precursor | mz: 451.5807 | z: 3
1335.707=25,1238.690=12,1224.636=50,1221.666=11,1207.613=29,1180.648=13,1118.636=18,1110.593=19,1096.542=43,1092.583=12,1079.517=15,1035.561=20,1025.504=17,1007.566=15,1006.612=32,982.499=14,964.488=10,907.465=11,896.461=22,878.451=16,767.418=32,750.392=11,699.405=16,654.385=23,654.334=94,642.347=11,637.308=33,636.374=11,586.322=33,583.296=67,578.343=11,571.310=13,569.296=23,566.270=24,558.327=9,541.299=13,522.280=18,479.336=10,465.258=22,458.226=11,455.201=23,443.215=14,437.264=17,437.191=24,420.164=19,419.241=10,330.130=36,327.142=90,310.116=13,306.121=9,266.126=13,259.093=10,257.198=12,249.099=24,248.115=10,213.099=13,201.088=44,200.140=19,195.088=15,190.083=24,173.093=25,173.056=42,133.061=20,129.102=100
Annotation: 133.06 = y(1); 190.08 = y(2); 327.14 = y(3); 455.20 = y(4); 583.30 = y(5); 654.33 = y(6); 767.42 = y(7); 896.46 = y(8); 1025.50 = y(9); 1096.54 = y(10); 1224.64 = y(11); 257.20 = b(2); 129.10 = b(2)++; 586.32 = b(5); 699.41 = b(6); 173.06 = y(2)-NH3; 310.12 = y(3)-NH3; 437.19 = y(4)-H2O; 566.27 = y(5)-NH3; 637.31 = y(6)-NH3; 750.39 = y(7)-NH3; 878.45 = y(8)-H2O; 1079.52 = y(10)-NH3; 1207.61 = y(11)-NH3; 569.30 = b(5)-NH3; 558.33 = a(5); 173.09 = internal AE-CO; 195.09 = internal HG; 200.14 = internal KA; 201.09 = internal AE; 259.09 = internal EE; 266.13 = internal QH; 330.13 = internal AEE; 443.22 = internal AEEL; 458.23 = internal KAEE; 465.26 = internal AKQH
Proposed sequence: KKAEELAKQHGN
Conf.: 0.99
Molecular formula: C57H97N19O19 | Matched intensity: 72% | Backbone bonds with an ion: 11 of 11 | Source protein: ATP synthase subunit beta, mitochondrial (atp-2, P46561) | Organism: Caenorhabditis elegans | Neutral mass: 1351.720 Da | Residues whose order the peaks leave open: none

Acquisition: The sample was taken from Caenorhabditis elegans. Experimental condition: strain: syp-4::ha(ie29); gfp::cosa-1(meIs8); genotype: HA-tagged SYP-4, GFP-tagged COSA-1; material: meiotic nuclei from germline; time: young adult (48 hours after L1); medium: peptone-enriched nematode growth medium with E. coli OP50; treatment: bait: anti-HA antibody (SYP-4::HA); extract: anti-HA immunoprecipitation, in-gel digestion. Cleavage enzyme: chymotrypsin.